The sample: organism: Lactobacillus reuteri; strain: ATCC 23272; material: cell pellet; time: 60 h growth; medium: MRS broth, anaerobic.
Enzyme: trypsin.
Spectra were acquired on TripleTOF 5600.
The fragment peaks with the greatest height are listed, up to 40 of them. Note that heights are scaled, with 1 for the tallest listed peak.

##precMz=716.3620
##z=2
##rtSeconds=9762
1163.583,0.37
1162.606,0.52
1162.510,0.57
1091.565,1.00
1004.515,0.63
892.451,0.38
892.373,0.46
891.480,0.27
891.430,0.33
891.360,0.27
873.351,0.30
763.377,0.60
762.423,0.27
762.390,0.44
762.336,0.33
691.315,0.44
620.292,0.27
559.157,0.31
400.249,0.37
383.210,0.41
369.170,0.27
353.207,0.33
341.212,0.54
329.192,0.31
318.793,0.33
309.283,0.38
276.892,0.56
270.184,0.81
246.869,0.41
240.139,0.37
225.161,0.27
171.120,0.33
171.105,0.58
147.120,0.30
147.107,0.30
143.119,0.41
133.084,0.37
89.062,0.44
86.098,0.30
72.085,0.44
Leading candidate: GLVASIEAADQMVK [secure, 99%]
Formula: C61H106N16O21S
Monoisotopic mass: 1430.7439 Da
Intensity explained: 35%
Backbone bonds with an ion: 8 of 13
Species: Limosilactobacillus reuteri
Stretches of unproven order: G1-L2, D10-V13
Assignments: 147.107: y1; 620.292: y5; 762.390: y7; 891.430: y8; 1004.515: y9; 1091.565: y10; 1162.606: y11; 171.120: b2; 270.184: b3; 341.212: b4; 143.119: a2; 86.098: imm L/I